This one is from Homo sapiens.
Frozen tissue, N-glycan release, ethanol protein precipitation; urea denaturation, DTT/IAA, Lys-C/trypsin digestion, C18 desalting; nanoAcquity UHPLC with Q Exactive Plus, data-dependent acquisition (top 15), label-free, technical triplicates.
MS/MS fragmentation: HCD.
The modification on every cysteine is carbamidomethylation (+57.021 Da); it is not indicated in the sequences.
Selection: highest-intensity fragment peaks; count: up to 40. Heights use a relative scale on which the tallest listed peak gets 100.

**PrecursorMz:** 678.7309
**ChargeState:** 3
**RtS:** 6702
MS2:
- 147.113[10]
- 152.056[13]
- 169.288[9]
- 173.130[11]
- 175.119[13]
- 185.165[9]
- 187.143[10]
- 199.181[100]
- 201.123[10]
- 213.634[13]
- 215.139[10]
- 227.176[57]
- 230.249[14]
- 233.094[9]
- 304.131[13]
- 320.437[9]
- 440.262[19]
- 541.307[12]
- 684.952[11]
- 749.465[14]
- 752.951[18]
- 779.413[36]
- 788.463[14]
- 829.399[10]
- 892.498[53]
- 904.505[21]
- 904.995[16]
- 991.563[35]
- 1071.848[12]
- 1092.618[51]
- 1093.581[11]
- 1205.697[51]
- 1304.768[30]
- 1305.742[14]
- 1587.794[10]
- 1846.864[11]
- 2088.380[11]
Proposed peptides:
1. LITMATVVLTVLTHTPAPR | confident, 99%
Monoisotopic mass: 2033.1707 Da | Precursor error: +0.1 ppm | Matched intensity: 74% | Cleavages seen: 12 of 18 | From protein: Tapasin (TAPBP, O15533) | Residues: 151-169 | Species: Homo sapiens
Fragment ions: 175.119 is y1 +R, 440.262 is y4 +PAP, 541.307 is y5 +T, 779.413 is y7 +TH, 892.498 is y8 +L, 991.563 is y9 +V, 1092.618 is y10 +T, 1205.697 is y11 +L, 1304.768 is y12 +V, 752.951 is y14 2+ +TV, 788.463 is y15 2+ +A, 904.505 is y17 2+ +TM, 227.176 is b2 +LI, 199.181 is a2, 173.130 is int(TV-CO), 187.143 is int(IT-CO), 201.123 is int(TV), 215.139 is int(IT), 233.094 is int(TM), 304.131 is int(TMA)